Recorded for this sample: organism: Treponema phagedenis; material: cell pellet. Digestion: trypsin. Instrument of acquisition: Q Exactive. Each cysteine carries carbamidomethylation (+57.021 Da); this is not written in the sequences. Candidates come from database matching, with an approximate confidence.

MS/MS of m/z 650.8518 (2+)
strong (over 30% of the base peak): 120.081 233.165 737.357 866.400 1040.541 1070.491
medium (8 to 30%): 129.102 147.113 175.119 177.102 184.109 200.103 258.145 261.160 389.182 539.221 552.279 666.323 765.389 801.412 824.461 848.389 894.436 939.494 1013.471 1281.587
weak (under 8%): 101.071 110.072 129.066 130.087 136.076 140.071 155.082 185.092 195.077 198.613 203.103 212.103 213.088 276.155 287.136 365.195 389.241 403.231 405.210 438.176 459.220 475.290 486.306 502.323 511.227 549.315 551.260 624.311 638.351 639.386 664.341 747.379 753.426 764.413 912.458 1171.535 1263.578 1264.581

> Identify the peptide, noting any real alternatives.
FLTDANHLIEK
Certainty: near certain
Close rivals: none close

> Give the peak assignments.
110.072 Imm-H, 120.081 Imm-F, 129.102 y1-H2O, 130.087 y1-NH3, 147.113 y1, 233.165 a2, 258.145 y2-H2O, 261.160 b2, 276.155 y2, 365.195 internal NHL, 389.241 y3, 438.176 internal DANH, 459.220 b4-H2O, 502.323 y4, 639.386 y5, 753.426 y6, 824.461 y7, 894.436 b8-H2O, 912.458 b8, 939.494 y8, 1040.541 y9
Looks chimeric with: QTGFEANFTER (2+, m/z 650.30): 175.119 y1, 287.136 b3, 405.210 y3, 552.279 y4, 666.323 y5, 737.357 y6, 866.400 y7, 1013.471 y8, 1070.491 y9, 1171.535 y10